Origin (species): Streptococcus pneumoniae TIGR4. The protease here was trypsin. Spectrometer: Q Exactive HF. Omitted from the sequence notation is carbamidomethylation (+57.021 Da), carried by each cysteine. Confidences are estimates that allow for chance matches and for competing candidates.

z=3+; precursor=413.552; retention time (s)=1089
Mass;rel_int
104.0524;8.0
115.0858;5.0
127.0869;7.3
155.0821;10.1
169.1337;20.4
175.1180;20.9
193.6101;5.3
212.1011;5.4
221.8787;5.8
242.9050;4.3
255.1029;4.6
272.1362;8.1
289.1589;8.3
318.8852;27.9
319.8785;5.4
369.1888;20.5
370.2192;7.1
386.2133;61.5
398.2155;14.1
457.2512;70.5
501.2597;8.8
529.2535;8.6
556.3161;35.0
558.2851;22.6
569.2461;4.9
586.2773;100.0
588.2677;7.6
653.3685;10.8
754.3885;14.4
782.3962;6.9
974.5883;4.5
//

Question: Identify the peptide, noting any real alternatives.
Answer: RPGSMGPVAPNR
Match confidence: 99%

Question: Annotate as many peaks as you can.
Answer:
y1	175.12
y2	289.16
y3	386.21
y3^2	193.61
y4	457.25
y5	556.32
y6	653.37
b4	398.22
b5	529.25
b6	586.28
b8	782.40
y2-17	272.14
y3-17	369.19
b6-17	569.25
a4	370.22
a5	501.26
internal PG-28	127.09
internal PG	155.08
internal PN	212.10
immonium M	104.05

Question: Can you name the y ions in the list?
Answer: y1, y2, y3, y4, y5 and y6.